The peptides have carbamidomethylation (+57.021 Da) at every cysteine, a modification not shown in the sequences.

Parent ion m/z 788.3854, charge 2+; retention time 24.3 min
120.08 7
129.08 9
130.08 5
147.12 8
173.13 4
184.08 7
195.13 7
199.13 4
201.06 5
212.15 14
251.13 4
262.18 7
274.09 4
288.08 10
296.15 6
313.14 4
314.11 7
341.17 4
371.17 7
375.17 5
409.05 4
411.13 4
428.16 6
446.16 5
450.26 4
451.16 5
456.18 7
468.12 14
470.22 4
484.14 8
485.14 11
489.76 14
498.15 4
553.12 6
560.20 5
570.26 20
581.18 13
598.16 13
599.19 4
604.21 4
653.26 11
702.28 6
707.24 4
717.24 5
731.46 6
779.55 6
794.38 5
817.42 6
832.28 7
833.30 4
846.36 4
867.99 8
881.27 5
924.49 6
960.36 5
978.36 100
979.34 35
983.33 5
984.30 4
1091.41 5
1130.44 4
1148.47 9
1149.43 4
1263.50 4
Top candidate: NPTDGLPSSFNALDK, 99%
PTMs: none
Elemental formula: C68H106N18O25
Precursor mass error: -0.9 ppm
Bond coverage: 14 of 14
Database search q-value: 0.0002
Species: Drosophila melanogaster
Neutral mass: 1574.756 Da
Residues the ladder does not order: none
Assigned peaks: y9 978.36 | y9 iso1 979.34 | a6 570.26 | b5-NH3 468.12 | y9 2+ 489.76 | b2 212.15 | b6-NH3 581.18 | b6 598.16 | b5 485.14 | y11 1148.47 | y1-H2O 129.08 | y1 147.12 | a2 184.08 | y2 262.18 | F immonium 120.08 | b2-NH3 195.13 | b3-NH3 296.15 | y14 2+ 731.46 | y4 446.16 | y5 560.20 | y8 881.27 | y7 794.38 | y9-H2O 960.36 | y10 1091.41 | y3 375.17 | y12 1263.50 | b3 313.14 | b4-NH3 411.13 | y11 iso1 1149.43 | y6 707.24 | b6 iso1 599.19

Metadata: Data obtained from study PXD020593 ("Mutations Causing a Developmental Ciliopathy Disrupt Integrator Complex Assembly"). The study covers Drosophila melanogaster and Homo sapiens. The proteins were cleaved with trypsin. The peptides were measured on Orbitrap Fusion. Fragment m/z values are accurate only to about 0.5.